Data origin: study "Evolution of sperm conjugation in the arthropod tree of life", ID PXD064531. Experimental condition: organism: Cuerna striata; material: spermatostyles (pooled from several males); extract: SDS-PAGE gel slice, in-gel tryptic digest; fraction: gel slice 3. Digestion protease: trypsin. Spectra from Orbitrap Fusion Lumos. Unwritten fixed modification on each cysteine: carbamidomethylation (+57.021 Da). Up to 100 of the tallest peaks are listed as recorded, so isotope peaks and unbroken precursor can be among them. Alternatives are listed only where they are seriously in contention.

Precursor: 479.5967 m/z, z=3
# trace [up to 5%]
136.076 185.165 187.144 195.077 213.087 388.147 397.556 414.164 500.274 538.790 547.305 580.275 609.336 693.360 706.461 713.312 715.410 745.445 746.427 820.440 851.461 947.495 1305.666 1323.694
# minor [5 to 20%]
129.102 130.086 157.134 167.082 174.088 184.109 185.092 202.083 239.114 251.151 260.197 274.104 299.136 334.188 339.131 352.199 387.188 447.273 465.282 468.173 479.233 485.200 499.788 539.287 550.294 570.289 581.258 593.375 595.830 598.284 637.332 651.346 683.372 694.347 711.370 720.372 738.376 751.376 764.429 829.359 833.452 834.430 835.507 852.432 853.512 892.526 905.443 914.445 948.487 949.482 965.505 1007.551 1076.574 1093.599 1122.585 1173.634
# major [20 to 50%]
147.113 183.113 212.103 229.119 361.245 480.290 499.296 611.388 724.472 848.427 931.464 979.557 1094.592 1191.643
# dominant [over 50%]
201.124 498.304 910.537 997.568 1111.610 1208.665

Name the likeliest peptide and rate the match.
IDPNSGELLHTLK, confident, 99%

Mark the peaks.
129.102 [y1-H2O]; 130.086 [y1-NH3]; 147.113 [y1]; 174.088 [NS-CO internal]; 184.109 [PN-CO internal]; 185.092 [DP-CO internal]; 201.124 [a2]; 202.083 [NS internal]; 212.103 [PN internal]; 213.087 [DP internal]; 229.119 [b2]; 239.114 [HT internal]; 251.151 [LH internal]; 260.197 [y2]; 274.104 [SGE internal]; 299.136 [PNS internal]; 334.188 [LHT-H2O internal]; 352.199 [LHT internal]; 361.245 [y3]; 387.188 [SGEL internal]; 388.147 [NSGE internal]; 414.164 [DPNS internal]; 465.282 [LLHT internal]; 480.290 [y4-H2O]; 485.200 [PNSGE internal]; 498.304 [y4]; 547.305 [y10-H2O(2+)]; 593.375 [y5-H2O]; 595.830 [y11-H2O(2+)]; 598.284 [PNSGEL internal]; 611.388 [y5]; 637.332 [b12-NH3(2+)]; 706.461 [y6-H2O]; 713.312 [b7]; 724.472 [y6]; 835.507 [y7-H2O]; 853.512 [y7]; 892.526 [y8-H2O]; 910.537 [y8]; 979.557 [y9-H2O]; 997.568 [y9]; 1093.599 [y10-H2O]; 1094.592 [y10-NH3]; 1111.610 [y10]; 1191.643 [y11-NH3]; 1208.665 [y11]; 1323.694 [y12]

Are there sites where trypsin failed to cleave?
Missed cleavages: none.

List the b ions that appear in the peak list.
b2 and b7.

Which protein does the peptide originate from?
Regucalcin (g.14345, A0A1B6G0U5, Cuerna arida), residues 258 to 270 (not unique: other genes encoding it, 1).